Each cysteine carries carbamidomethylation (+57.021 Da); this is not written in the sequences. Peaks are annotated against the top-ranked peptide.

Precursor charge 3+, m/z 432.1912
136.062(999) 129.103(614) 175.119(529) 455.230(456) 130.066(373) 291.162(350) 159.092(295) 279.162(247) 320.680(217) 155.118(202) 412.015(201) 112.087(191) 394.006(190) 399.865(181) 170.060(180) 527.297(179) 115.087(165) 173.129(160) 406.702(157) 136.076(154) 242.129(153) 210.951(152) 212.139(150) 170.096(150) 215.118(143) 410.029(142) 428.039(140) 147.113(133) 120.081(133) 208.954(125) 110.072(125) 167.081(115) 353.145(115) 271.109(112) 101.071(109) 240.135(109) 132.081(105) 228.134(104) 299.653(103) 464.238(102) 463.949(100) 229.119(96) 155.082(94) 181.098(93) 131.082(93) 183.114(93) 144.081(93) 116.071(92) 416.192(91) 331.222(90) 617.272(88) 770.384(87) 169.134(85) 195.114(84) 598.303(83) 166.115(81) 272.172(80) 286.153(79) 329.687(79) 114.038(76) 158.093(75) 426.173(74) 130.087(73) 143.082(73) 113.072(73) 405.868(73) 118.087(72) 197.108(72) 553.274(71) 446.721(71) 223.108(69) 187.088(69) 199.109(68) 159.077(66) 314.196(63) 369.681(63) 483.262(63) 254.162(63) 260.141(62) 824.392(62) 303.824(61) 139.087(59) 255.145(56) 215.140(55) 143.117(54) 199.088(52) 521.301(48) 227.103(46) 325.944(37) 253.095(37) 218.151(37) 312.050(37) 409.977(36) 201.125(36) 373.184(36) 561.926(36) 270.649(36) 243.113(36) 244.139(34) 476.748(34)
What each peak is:
175.119  y1
455.230  y8-H3PO4^2
159.092  immonium W
279.162  y4^2
320.680  y5-H3PO4^2
112.087  immonium R-NH3
406.702  y7-H3PO4^2
331.222  y2
166.115  y2^2
158.093  y1-NH3
314.196  y2-NH3
260.141  a2
270.649  y4-NH3^2
Best hit: WTPGDT(ph)PERR - 0.60; or WT(ph)PGDTPERR - 0.40
Observed mass: 1293.552 Da

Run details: Species of origin: Neurospora crassa. The enzyme used for digestion was trypsin. Measured on Q Exactive.